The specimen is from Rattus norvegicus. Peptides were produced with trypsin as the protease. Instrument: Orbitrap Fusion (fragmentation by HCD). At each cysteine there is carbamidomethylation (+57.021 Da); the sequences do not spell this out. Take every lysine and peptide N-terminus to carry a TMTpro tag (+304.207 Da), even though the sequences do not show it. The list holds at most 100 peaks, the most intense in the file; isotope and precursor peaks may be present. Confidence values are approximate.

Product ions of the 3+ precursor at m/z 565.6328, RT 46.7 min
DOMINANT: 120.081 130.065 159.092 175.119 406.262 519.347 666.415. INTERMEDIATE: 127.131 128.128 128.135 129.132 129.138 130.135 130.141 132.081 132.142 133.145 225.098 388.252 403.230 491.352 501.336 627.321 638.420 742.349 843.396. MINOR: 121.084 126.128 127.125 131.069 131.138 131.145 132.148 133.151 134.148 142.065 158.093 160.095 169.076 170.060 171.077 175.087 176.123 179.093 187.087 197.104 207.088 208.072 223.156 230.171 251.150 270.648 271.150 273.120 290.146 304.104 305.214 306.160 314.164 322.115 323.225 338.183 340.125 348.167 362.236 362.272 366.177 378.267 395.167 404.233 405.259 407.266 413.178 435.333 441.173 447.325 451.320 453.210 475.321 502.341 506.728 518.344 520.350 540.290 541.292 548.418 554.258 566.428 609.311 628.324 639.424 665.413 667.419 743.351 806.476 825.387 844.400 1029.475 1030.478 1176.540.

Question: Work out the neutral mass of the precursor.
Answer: Subtract 1.00728 from the m/z and multiply the result by 3: 1693.877 Da.

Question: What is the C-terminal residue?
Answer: Arginine, i.e. R.

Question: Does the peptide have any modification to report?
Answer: No modification to report.

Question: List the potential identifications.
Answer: TIFWTDSHLDR - 0.99

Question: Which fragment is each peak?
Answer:
- y1 +R, 175.119
- y2 +D, 290.146
- y3 +L, 403.230
- y4 +H, 540.290
- y4(2+), 270.648
- y5 +S, 627.321
- y5(2+), 314.164
- y6 +D, 742.349
- y7 +T, 843.396
- y8 +W, 1029.475
- y9 +F, 1176.540
- b1 +T, 406.262
- b2 +I, 519.347
- b3 +F, 666.415
- y1-NH3, 158.093
- y2-NH3, 273.120
- y5-H2O, 609.311
- y7-H2O, 825.387
- y8-NH3(2+), 506.728
- b2-H2O, 501.336
- a1, 378.267
- a2, 491.352
- a3, 638.420
- internal SH-CO, 197.104
- internal SH-H2O, 207.088
- internal HL-CO, 223.156
- internal SH, 225.098
- internal HL, 251.150
- internal DSH-H2O, 322.115
- internal SHL, 338.183
- internal DSH, 340.125
- internal HLD, 366.177
- internal TDSH, 441.173
- internal DSHL, 453.210
- imm F, 120.081
- imm W, 159.092
- intact tag, 305.214
- reporter, 126.128
- reporter, 127.125
- reporter, 127.131
- reporter, 128.128
- reporter, 128.135
- reporter, 129.132
- reporter, 129.138
- reporter, 130.135
- reporter, 130.141
- reporter, 131.138
- reporter, 131.145
- reporter, 132.142
- reporter, 132.148
- reporter, 133.145
- reporter, 133.151
- reporter, 134.148
- imm F 13C, 121.084
- imm W 13C, 160.095
- y1 13C, 176.123
- y4(2+) 13C, 271.150
- y3 13C, 404.233
- b1 13C, 407.266
- b2-H2O 13C, 502.341
- b2 13C, 520.350
- y4 13C, 541.292
- y5 13C, 628.324
- a3 13C, 639.424
- b3 13C, 667.419
- y6 13C, 743.351
- y7 13C, 844.400
- y8 13C, 1030.478

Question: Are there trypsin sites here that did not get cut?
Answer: No missed cleavages.

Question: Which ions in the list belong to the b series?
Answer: b1, b2 and b3.

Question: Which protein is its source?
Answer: Nidogen 1 (Nid1, F1LM84), residues 1033 to 1043.